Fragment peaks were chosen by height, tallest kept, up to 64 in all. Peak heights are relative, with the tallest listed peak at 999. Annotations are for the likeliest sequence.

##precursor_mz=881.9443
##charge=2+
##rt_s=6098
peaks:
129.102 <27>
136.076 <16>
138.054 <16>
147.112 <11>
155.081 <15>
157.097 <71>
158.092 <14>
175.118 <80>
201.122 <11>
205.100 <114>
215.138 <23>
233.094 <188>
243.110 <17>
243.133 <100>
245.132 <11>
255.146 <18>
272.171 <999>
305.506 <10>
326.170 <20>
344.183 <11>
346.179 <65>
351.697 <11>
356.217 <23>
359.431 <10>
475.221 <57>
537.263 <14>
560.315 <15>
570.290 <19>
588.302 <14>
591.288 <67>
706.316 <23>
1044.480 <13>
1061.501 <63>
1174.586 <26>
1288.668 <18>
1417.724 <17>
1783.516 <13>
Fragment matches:
m/z 175.118: y1
m/z 272.171: y2
m/z 591.288: y5
m/z 706.316: y6
m/z 1061.501: y9
m/z 1174.586: y10
m/z 233.094: b2
m/z 346.179: b3
m/z 475.221: b4
m/z 588.302: b5
m/z 158.092: y1-NH3
m/z 255.146: y2-NH3
m/z 1044.480: y9-NH3
m/z 570.290: b5-H2O
m/z 205.100: a2
m/z 215.138: internal-LE-CO
m/z 243.110: internal-NQ
m/z 243.133: internal-LE
m/z 245.132: internal-ML
m/z 356.217: internal-LEL
Top hit: TMLELINQLDGFDPR with an M+1 precursor (confidence 90%)
Modified residues: none | Monoisotopic mass: 1760.8767 Da | Bond coverage: 9 of 14 | Measured neutral mass: 1761.874 Da (M+1 peak) | Order not fixed by the main ion series: T1-M2, N7-L9, G11-D13

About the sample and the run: In terms of species, the sample is from Homo sapiens. Conditions of this sample: clinical group: rheumatoid arthritis; material: CD8+ T cells; treatment: tocilizumab; time: 4 months; method: LC-MS/MS Q Exactive. Digestion of the proteins employed trypsin. The fragments were produced by HCD.